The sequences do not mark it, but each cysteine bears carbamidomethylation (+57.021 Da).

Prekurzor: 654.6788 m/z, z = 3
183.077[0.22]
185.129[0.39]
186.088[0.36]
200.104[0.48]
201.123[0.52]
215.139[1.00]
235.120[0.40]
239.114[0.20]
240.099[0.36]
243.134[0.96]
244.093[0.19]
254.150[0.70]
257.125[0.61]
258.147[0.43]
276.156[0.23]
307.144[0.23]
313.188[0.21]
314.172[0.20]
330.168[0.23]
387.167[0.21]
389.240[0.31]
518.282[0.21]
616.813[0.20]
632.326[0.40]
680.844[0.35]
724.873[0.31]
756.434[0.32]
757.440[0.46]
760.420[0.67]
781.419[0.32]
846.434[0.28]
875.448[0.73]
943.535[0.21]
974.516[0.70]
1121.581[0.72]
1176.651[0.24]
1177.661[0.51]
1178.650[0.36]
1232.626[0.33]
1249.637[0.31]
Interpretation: ASLELAQQFVDKNELEK
Match probability: 99%
Error: +2.0 ppm | Backbone bonds with an ion: 11 of 16 | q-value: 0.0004 | Neutral mass: 1961.015 Da | Stretches of unproven order: A1-E4, A6-Q7, E16-K17
Ions assigned:
183.077[0.22] (n/a)
185.129[0.39] (int(LA))
186.088[0.36] (n/a)
200.104[0.48] (int(AQ))
201.123[0.52] (int(SL))
215.139[1.00] (int(LE-CO))
235.120[0.40] (n/a)
239.114[0.20] (n/a)
240.099[0.36] (n/a)
243.134[0.96] (int(LE))
244.093[0.19] (int(NE))
254.150[0.70] (b3-H2O)
257.125[0.61] (int(QQ))
258.147[0.43] (y2-H2O)
276.156[0.23] (y2)
307.144[0.23] (n/a)
313.188[0.21] (int(LAQ))
314.172[0.20] (int(ELA))
330.168[0.23] (int(SLE))
387.167[0.21] (n/a)
389.240[0.31] (y3)
518.282[0.21] (y4)
616.813[0.20] (y10-NH3++)
632.326[0.40] (y5)
680.844[0.35] (y11-NH3++)
724.873[0.31] (y12++)
756.434[0.32] (n/a)
757.440[0.46] (n/a)
760.420[0.67] (y6)
781.419[0.32] (y13++)
846.434[0.28] (n/a)
875.448[0.73] (y7)
943.535[0.21] (n/a)
974.516[0.70] (y8)
1121.581[0.72] (y9)
1176.651[0.24] (n/a)
1177.661[0.51] (n/a)
1178.650[0.36] (n/a)
1232.626[0.33] (y10-NH3)
1249.637[0.31] (y10)

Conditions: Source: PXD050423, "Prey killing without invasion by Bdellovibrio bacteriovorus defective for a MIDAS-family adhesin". Conditions of this sample: organism: Escherichia coli prey with Bdellovibrio bacteriovorus predator; strain: B. bacteriovorus HD100 Δbd0875 on E. coli S17-1; material: empty bdelloplasts enriched by Percoll gradient; genotype: predator deletion of bd0875 (MIDAS adhesin). Digestion protease: trypsin. The instrument in this experiment was Q Exactive; ions were fragmented by HCD.